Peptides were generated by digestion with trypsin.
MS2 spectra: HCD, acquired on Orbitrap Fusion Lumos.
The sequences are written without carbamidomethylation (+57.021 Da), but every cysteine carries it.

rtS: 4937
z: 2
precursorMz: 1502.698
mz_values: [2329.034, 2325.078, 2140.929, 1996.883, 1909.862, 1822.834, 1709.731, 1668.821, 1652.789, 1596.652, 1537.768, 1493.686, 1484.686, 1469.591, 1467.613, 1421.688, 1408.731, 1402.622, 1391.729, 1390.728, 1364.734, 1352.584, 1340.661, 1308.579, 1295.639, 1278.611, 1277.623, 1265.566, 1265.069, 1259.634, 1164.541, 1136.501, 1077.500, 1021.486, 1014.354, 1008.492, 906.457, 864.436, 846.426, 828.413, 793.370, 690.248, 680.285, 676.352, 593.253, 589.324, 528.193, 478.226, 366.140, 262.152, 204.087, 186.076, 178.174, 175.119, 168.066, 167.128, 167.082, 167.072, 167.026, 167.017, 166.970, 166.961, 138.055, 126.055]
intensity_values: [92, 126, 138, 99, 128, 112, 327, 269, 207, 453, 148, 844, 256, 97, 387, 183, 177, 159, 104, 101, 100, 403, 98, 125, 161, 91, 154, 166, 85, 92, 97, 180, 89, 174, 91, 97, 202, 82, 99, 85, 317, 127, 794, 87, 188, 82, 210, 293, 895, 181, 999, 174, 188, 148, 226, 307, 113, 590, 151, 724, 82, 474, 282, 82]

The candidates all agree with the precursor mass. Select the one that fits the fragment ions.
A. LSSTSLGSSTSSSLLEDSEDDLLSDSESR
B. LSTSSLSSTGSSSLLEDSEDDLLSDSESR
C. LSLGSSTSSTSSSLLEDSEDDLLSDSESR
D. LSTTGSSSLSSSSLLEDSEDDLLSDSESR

Final answer: B, LSTSSLSSTGSSSLLEDSEDDLLSDSESR. Matching the b and y ions to the spectrum gives 27 for A, 31 for B, 24 for C and 24 for D.

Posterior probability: 99%
Fragment assignments: 175.119 is y1, 262.152 is y2, 478.226 is y4, 593.253 is y5, 680.285 is y6, 793.370 is y7, 906.457 is y8, 1021.486 is y9, 1136.501 is y10, 1265.566 is y11, 1352.584 is y12, 1467.613 is y13, 1596.652 is y14, 1709.731 is y15, 1822.834 is y16, 1909.862 is y17, 1996.883 is y18, 2140.929 is y20, 2329.034 is y22, 1265.069 is y24++, 1308.579 is y25++, 1402.622 is y27++, 589.324 is b6, 676.352 is b7, 864.436 is b9, 1008.492 is b11, 1295.639 is b14, 1408.731 is b15, 1537.768 is b16, 1652.789 is b17, 2325.078 is b23, 846.426 is b9-H2O, 1077.500 is b12-H2O, 1164.541 is b13-H2O, 1277.623 is b14-H2O, 1390.728 is b15-H2O, 1493.686 is p-H2O++, 1391.729 is b15-H2O 13C